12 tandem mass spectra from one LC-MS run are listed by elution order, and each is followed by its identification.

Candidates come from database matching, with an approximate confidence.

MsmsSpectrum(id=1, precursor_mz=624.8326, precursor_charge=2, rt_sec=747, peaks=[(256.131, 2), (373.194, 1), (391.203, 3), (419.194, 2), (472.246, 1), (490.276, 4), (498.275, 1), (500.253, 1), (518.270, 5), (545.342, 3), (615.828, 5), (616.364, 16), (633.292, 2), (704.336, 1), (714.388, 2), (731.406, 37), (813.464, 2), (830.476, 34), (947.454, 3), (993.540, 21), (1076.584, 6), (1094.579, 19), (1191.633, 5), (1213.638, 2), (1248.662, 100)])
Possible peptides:
1) GPTYVDAEIKR (99%)
Calculated mass: 1247.6510 Da
Interpreted peaks:
- b3, 256.13
- b4, 419.19
- b5-H2O, 500.25
- b5, 518.27
- y4, 545.34
- precursor-H2O 2+, 615.83
- b6, 633.29
- b7, 704.34
- y6-NH3, 714.39
- y6, 731.41
- y7, 830.48
- y8, 993.54
- y9-H2O, 1076.58
- y9, 1094.58
- y10, 1191.63
- precursor, 1248.66

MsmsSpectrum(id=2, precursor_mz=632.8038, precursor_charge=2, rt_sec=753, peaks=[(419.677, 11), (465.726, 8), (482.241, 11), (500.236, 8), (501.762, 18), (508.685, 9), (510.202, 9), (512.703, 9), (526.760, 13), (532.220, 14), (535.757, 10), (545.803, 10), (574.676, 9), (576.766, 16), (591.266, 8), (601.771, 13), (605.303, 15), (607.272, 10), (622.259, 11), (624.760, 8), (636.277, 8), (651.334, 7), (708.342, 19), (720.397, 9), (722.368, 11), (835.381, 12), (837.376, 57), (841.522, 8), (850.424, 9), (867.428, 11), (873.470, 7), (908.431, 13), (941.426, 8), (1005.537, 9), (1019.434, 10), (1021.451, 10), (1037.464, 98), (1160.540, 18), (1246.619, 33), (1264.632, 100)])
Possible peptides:
1) NIEAEGNNTFR (90%)
Calculated mass: 1263.5844 Da
Interpreted peaks:
- y6, 708.34
- y7, 837.38
- y8, 908.43
- y9-H2O, 1019.43
- y9, 1037.46

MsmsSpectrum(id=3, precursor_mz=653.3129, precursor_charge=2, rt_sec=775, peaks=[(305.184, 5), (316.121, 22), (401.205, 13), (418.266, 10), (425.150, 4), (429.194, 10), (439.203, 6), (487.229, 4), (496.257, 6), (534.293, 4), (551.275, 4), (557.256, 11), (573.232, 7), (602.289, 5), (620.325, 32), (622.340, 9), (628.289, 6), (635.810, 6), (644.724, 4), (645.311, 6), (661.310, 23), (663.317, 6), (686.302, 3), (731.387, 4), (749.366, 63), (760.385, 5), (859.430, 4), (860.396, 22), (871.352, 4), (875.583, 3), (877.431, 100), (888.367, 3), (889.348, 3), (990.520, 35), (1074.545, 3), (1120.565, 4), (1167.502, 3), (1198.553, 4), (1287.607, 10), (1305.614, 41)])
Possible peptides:
1) ADEIQESDIGTK (99%)
Calculated mass: 1304.6096 Da
Interpreted peaks:
- y3, 305.18
- a4, 401.21
- y4, 418.27
- b4, 429.19
- y10-H2O 2+, 551.28
- b5, 557.26
- y6, 620.33
- b6, 686.30
- y7, 749.37
- y8-H2O, 859.43
- y8-NH3, 860.40
- y8, 877.43
- b8, 888.37
- y9, 990.52
- precursor, 1305.61

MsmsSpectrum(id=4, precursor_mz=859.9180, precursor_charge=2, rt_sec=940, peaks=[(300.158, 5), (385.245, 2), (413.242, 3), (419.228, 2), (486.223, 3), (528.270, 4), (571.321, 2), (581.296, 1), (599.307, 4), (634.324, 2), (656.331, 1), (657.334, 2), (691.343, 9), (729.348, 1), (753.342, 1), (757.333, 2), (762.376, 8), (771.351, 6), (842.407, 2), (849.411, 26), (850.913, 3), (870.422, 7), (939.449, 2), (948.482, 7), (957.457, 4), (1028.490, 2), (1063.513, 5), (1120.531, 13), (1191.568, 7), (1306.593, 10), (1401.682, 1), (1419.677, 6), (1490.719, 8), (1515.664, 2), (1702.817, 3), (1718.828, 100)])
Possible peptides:
1) VEAIDAGDVSAGGSAGSGAK (99%)
Calculated mass: 1717.8119 Da
Interpreted peaks:
- b3, 300.16
- a4, 385.25
- b4, 413.24
- y5, 419.23
- b5, 528.27
- b6-H2O, 581.30
- b6, 599.31
- y8, 634.32
- b7, 656.33
- y9, 691.34
- b8-H2O, 753.34
- y10, 762.38
- b8, 771.35
- y11, 849.41
- precursor-H2O 2+, 850.91
- b9, 870.42
- b10-H2O, 939.45
- y12, 948.48
- b10, 957.46
- b11, 1028.49
- y13, 1063.51
- y14, 1120.53
- y15, 1191.57
- y16, 1306.59
- y17-H2O, 1401.68
- y17, 1419.68
- y18, 1490.72
- precursor, 1718.83

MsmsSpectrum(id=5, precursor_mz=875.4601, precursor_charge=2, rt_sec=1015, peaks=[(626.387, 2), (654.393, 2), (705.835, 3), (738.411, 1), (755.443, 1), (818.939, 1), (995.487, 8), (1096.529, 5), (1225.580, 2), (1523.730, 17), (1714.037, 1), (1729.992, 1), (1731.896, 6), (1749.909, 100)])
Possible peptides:
1) ILIGGAETPEGHEAVEK (90%)
Calculated mass: 1748.8945 Da
Interpreted peaks:
- b7, 654.39
- y14 2+, 705.84
- b8, 755.44
- y9, 995.49
- y10, 1096.53
- y11, 1225.58
- y15, 1523.73
- precursor, 1749.91

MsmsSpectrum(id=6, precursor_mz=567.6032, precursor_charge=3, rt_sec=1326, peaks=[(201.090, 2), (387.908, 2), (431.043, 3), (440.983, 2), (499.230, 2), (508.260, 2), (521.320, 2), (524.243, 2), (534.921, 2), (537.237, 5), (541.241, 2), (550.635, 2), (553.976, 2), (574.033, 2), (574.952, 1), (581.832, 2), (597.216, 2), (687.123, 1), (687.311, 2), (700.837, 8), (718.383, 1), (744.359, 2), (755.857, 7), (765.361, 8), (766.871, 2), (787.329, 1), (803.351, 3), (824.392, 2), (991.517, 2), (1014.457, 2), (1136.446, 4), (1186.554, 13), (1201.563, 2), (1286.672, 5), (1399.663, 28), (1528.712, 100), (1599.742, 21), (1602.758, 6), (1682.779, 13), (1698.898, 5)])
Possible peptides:
1) TAENVLRDDYDFSR (99%)
Calculated mass: 1699.7802 Da
Interpreted peaks:
- b9-NH3 2+, 499.23
- y4, 524.24
- y8 2+, 537.24
- y5, 687.31
- y12-H2O 2+, 755.86
- y9, 1186.55
- y11, 1399.66
- y12, 1528.71
- y13, 1599.74

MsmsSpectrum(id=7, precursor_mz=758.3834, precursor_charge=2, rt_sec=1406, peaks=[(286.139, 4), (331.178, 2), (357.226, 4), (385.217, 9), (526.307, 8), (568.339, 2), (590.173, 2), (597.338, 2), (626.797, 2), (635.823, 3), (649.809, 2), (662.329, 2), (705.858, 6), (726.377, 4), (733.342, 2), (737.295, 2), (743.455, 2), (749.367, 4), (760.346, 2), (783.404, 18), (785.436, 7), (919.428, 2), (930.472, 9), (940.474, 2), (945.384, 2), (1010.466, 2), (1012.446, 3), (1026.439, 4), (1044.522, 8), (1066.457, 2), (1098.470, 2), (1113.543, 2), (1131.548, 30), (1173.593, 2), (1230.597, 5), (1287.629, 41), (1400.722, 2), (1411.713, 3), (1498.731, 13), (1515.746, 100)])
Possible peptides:
1) DIGVSNFGEAHLEK (99%)
Calculated mass: 1514.7365 Da
Interpreted peaks:
- b3, 286.14
- y4, 526.31
- y5, 597.34
- y6, 726.38
- b7, 733.34
- precursor-H2O 2+, 749.37
- y7, 783.40
- b9, 919.43
- y8, 930.47
- y9, 1044.52
- y10-H2O, 1113.54
- y10, 1131.55
- y11, 1230.60
- y12, 1287.63
- y13, 1400.72
- precursor, 1515.75

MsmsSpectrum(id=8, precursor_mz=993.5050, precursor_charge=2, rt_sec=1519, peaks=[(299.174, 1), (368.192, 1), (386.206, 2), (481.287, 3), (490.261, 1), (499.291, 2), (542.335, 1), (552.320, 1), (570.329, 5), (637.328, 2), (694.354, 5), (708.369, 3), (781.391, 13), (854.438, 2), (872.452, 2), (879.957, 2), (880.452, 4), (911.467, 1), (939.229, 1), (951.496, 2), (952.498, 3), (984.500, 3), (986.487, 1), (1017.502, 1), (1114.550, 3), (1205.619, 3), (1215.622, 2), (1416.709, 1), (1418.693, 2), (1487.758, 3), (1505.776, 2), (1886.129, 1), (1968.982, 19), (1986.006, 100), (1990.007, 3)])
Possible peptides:
1) VQASIASNTYAVSGFNQTK (99%)
Calculated mass: 1984.9854 Da
Interpreted peaks:
- b3, 299.17
- b4-H2O, 368.19
- b4, 386.21
- b5-H2O, 481.29
- y4, 490.26
- b5, 499.29
- a6, 542.34
- b6-H2O, 552.32
- b6, 570.33
- y5, 637.33
- y6, 694.35
- y7, 781.39
- b9-H2O, 854.44
- b9, 872.45
- y17 2+, 879.96
- y8, 880.45
- y9, 951.50
- precursor-H2O 2+, 984.50
- b10-H2O, 1017.50
- y10, 1114.55
- b12, 1205.62
- y11, 1215.62
- y13, 1416.71
- precursor, 1986.01

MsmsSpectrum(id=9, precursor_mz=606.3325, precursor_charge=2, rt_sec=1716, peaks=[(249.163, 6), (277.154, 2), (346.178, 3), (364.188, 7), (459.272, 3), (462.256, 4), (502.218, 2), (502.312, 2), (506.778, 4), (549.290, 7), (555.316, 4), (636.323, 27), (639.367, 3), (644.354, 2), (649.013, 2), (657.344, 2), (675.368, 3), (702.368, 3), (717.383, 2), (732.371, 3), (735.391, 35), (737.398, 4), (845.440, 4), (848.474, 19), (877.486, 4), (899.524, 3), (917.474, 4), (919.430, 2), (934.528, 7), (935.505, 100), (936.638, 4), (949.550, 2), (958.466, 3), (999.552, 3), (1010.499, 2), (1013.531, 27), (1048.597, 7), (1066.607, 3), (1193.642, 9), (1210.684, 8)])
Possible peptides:
1) YISIVSSLDSK (99%)
Calculated mass: 1210.6445 Da
Interpreted peaks:
- a2, 249.16
- b2, 277.15
- b3-H2O, 346.18
- b3, 364.19
- y4, 462.26
- y5, 549.29
- y6, 636.32
- y7-H2O, 717.38
- y7, 735.39
- y8, 848.47
- y9, 935.51
- y10, 1048.60

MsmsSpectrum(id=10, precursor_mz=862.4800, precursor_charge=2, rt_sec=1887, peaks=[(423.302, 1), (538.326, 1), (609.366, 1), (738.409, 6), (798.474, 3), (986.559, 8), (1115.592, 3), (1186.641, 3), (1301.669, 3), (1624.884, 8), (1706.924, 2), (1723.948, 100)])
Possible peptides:
1) VPIIDAEPETTIGAAVK (90%)
Calculated mass: 1722.9404 Da
Interpreted peaks:
- b4, 423.30
- b5, 538.33
- b6, 609.37
- b7, 738.41
- y10, 986.56
- y12, 1186.64
- y13, 1301.67
- y16, 1624.88

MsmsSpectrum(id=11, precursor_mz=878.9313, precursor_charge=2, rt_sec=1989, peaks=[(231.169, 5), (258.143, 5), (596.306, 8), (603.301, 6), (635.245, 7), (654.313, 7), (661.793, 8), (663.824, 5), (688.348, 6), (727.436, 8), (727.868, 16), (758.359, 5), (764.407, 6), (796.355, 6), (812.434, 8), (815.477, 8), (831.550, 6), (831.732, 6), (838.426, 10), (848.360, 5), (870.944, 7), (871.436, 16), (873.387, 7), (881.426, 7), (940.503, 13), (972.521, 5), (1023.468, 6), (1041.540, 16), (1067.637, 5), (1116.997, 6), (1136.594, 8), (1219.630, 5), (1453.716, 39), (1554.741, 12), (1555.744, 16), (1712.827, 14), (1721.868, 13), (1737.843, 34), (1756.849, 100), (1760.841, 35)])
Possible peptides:
1) TTTPEWTQNFTFGVK (90%)
Calculated mass: 1755.8468 Da
Interpreted peaks:
- y7, 812.43
- y9, 1041.54
- y12, 1453.72
- precursor, 1756.85

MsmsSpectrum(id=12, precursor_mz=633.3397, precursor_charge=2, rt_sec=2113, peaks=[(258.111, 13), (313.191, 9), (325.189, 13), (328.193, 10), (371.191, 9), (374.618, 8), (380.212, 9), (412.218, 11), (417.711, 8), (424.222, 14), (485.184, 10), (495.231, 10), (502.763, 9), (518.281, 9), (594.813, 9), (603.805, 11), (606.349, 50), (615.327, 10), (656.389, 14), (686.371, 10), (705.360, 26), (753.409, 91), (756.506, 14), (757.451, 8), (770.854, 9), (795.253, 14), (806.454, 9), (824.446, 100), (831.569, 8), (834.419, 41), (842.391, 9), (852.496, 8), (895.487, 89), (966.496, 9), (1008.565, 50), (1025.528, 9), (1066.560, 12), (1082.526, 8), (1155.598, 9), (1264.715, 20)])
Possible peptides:
1) EQLAAFLNFGR (90%)
Calculated mass: 1264.6564 Da
Interpreted peaks:
- b2, 258.11
- QLA internal, 313.19
- b3, 371.19
- b4-H2O, 424.22
- y5, 606.35
- y6, 753.41
- y7, 824.45
- y8, 895.49
- y9, 1008.57

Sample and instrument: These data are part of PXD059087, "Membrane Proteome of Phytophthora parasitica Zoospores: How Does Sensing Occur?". The sample is from Phytophthora nicotianae. The study asks which membrane proteins of Phytophthora parasitica zoospores could mediate environmental sensing, and whether they are polarized between flagella and cell body. Flagella and cell bodies were separated by vortexing, enriched for membrane proteins, gel-fractionated into bands and analysed by label-free LC-MS/MS in four biological replicates per fraction. The protein sample was treated with trypsin for digestion. The instrument used was timsTOF Pro.